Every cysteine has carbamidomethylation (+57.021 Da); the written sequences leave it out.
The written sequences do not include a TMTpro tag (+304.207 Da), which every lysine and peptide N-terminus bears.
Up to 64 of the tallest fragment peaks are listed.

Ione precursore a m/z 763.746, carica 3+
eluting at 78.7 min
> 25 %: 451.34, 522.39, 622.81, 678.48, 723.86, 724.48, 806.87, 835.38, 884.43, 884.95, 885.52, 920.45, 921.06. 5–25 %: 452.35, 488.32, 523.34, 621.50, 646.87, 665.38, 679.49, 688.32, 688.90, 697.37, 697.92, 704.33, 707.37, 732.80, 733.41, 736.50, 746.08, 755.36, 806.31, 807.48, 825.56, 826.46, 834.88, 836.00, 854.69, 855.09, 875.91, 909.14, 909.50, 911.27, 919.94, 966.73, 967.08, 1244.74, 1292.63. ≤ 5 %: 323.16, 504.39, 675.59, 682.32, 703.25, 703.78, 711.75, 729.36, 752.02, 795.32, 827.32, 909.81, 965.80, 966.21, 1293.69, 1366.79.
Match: GEQTDDASLATAFGVAK (99%)
Formula: C87[13C]14H163N21[15N]4O34
Cleavages seen: 7 of 16
Protein match: Enoyl-CoA hydratase / 3-hydroxyacyl-CoA dehydrogenase / 3-hydroxybutyryl-CoA epimerase (KY5_6197c, A0A291QIE8)
Protein positions: 494-510
Taxon: Streptomyces formicae
Observed mass: 2288.216 Da
Residues whose order the peaks leave open: G1-A10
Peak labels:
- 451.34: y1
- 452.35: y1 isotope
- 504.39: y2-H2O
- 522.39: y2
- 523.34: y2 isotope
- 621.50: y3
- 646.87: b10 2+
- 678.48: y4
- 679.49: y4 isotope
- 688.32: b11-H2O 2+
- 697.37: b11 2+
- 723.86: b12-H2O 2+
- 732.80: b12 2+
- 806.87: b13 2+
- 825.56: y5
- 834.88: b14 2+
- 884.43: b15 2+
- 911.27: b16-H2O 2+
- 920.45: b16 2+
- 1292.63: b10
- 1293.69: b10 isotope

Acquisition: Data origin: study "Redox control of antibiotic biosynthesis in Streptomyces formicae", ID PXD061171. Sample source (organism): Streptomyces formicae. Conditions of this sample: material: whole-cell biomass; medium: SFM agar; time: 5 days growth. Proteolysis: trypsin. The instrument in this experiment was Orbitrap Eclipse; ions were fragmented by CID. MS2 resolution: low (0.5 m/z tolerance).